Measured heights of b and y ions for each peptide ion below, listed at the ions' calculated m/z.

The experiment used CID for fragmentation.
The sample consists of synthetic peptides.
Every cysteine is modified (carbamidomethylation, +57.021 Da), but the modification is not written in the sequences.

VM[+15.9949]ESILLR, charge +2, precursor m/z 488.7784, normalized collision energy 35
175.119, 50 y1
247.111, 200 b2
288.203, 80 y2
376.154, 100 b3
401.287, 150 y3
439.244, 350 y7^2
463.186, 50 b4
514.371, 90 y4
576.270, 30 b5
601.403, 230 y5
689.354, 30 b6
730.446, 999 y6
802.438, 40 b7
877.481, 60 y7

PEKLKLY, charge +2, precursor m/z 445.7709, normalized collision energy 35
182.081, 579 y1
227.103, 360 b2
295.165, 260 y2
298.692, 100 b5^2
332.723, 60 y5^2
355.198, 999 b3
397.245, 40 y6^2
423.260, 200 y3
468.282, 240 b4
536.344, 230 y4
596.377, 230 b5
664.439, 809 y5
709.461, 410 b6
793.482, 240 y6

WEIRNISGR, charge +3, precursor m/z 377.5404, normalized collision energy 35
316.129, 154 b2
319.172, 154 y3
351.704, 77 y6^2
406.724, 77 b6^2
408.246, 999 y7^2
472.767, 500 y8^2

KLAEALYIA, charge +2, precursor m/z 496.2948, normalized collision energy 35
203.139, 200 y2
313.223, 20 b3
366.202, 140 y3
395.229, 140 b7^2
442.266, 110 b4
451.771, 999 b8^2
479.286, 100 y4
513.303, 70 b5
550.324, 40 y5
626.387, 200 b6
679.366, 20 y6
789.451, 819 b7
902.535, 100 b8

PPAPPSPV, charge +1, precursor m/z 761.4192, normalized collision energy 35
215.139, 10 y2
266.150, 20 b3
302.171, 20 y3
363.203, 40 b4
399.224, 40 y4
496.277, 999 y5
547.287, 220 b6
567.314, 50 y6
644.340, 30 b7
664.366, 60 y7

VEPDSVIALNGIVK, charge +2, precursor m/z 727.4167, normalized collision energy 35
229.118, 20 b2
246.181, 10 y2
416.287, 20 y4
528.230, 20 b5
530.330, 80 y5
613.361, 999 y12^2
627.298, 90 b6
643.414, 90 y6
677.882, 20 y13^2
714.451, 100 y7
740.383, 30 b7
811.420, 40 b8
827.535, 180 y8
924.504, 50 b9
926.603, 30 y9
1013.635, 20 y10
1038.547, 20 b10
1208.652, 30 b12
1225.715, 150 y12
1307.721, 30 b13

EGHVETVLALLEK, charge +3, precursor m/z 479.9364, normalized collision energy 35
147.113, 20 y1
187.071, 10 b2
251.665, 30 y4^2
276.155, 50 y2
287.184, 80 y5^2
324.130, 10 b3
327.148, 30 b6^2
343.726, 519 y6^2
376.682, 300 b7^2
389.239, 280 y3
393.260, 100 y7^2
423.199, 50 b4
433.224, 390 b8^2
443.784, 60 y8^2
468.743, 240 b9^2
502.324, 440 y4
525.285, 210 b10^2
552.241, 80 b5
557.840, 10 y10^2
573.361, 919 y5
581.827, 110 b11^2
626.369, 40 y11^2
646.348, 70 b12^2
653.289, 130 b6
654.880, 10 y12^2
686.445, 999 y6
752.357, 390 b7
785.513, 30 y7
865.441, 50 b8
936.479, 40 b9
1049.563, 10 b10

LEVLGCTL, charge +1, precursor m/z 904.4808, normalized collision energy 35
342.202, 220 b3
393.180, 160 y3
450.202, 170 y4
455.286, 210 b4
512.308, 260 b5
563.286, 899 y5
662.354, 809 y6
672.339, 999 b6
773.386, 979 b7
791.397, 50 y7

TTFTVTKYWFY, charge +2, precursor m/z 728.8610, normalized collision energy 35
329.150, 629 y2
350.171, 100 b3
390.219, 10 b7^2
451.219, 90 b4
515.229, 170 y3
550.287, 240 b5
564.790, 160 b9^2
627.813, 260 y9^2
638.324, 739 b10^2
651.335, 130 b6
678.292, 210 y4
779.430, 170 b7
806.387, 250 y5
907.435, 969 y6
942.493, 290 b8
1006.503, 200 y7
1107.551, 180 y8
1128.572, 999 b9
1254.619, 130 y9
1275.641, 380 b10

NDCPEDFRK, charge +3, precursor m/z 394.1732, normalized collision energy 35
147.113, 14 y1
225.645, 222 y3^2
230.077, 208 b2
283.158, 139 y4^2
347.680, 55 y5^2
396.206, 55 y6^2
450.282, 69 y3
476.221, 999 y7^2
517.703, 69 b8^2
533.735, 555 y8^2
565.309, 97 y4
616.203, 28 b5
694.352, 28 y5
731.230, 28 b6

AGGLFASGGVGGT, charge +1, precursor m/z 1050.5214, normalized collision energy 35
446.240, 45 b5
447.220, 30 y6
517.277, 45 b6
534.252, 194 y7
604.309, 89 b7
605.289, 179 y8
661.330, 119 b8
718.352, 134 b9
752.357, 164 y9
817.420, 999 b10
865.441, 45 y10
874.442, 358 b11
922.463, 179 y11
931.463, 760 b12
979.484, 15 y12

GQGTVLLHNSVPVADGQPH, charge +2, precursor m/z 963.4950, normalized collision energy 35
438.210, 160 y4
553.237, 210 y5
553.801, 30 b11^2
624.274, 110 y6
651.862, 50 b13^2
669.393, 20 b7
723.342, 30 y7
742.386, 30 y14^2
791.920, 10 y15^2
806.452, 130 b8
820.395, 999 y8
837.434, 30 b17^2
842.444, 10 y16^2
870.955, 90 y17^2
885.960, 60 b18^2
919.463, 100 y9
920.495, 130 b9
934.984, 20 y18^2
1006.495, 80 y10
1007.527, 80 b10
1106.595, 789 b11
1120.538, 140 y11
1203.648, 20 b12
1257.597, 230 y12
1302.716, 160 b13
1370.681, 90 y13
1373.754, 260 b14
1483.765, 50 y14
1488.781, 230 b15
1545.802, 30 b16
1673.861, 180 b17
1770.913, 20 b18

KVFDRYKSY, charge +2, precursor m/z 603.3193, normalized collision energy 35
182.081, 40 y1
228.171, 60 b2
269.113, 140 y2
358.690, 20 y5^2
375.239, 20 b3
397.208, 60 y3
405.219, 20 b6^2
469.266, 999 b7^2
490.266, 400 b4
512.782, 290 b8^2
539.272, 340 y8^2
560.271, 60 y4
646.367, 70 b5
716.373, 390 y5
809.430, 300 b6
831.400, 170 y6
937.525, 270 b7
978.468, 889 y7
1077.536, 380 y8

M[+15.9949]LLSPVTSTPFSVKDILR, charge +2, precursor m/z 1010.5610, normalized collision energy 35
374.211, 95 b3
401.287, 108 y3
461.243, 81 b4
516.314, 95 y4
537.819, 13 y9^2
631.859, 27 y11^2
644.409, 108 y5
657.364, 54 b6
682.383, 54 y12^2
743.477, 54 y6
758.412, 54 b7
780.443, 526 y14^2
823.959, 580 y15^2
830.509, 81 y7
845.444, 40 b8
866.963, 13 b16^2
880.501, 351 y16^2
923.505, 27 b17^2
937.043, 40 y17^2
946.491, 162 b9
977.578, 149 y8
1074.631, 972 y9
1175.678, 310 y10
1190.613, 13 b11
1262.710, 351 y11
1277.645, 13 b12
1363.758, 500 y12
1376.713, 27 b13
1462.826, 81 y13
1504.808, 27 b14
1559.879, 999 y14
1619.835, 81 b15
1646.911, 351 y15
1732.919, 27 b16
1759.995, 54 y16
1846.003, 40 b17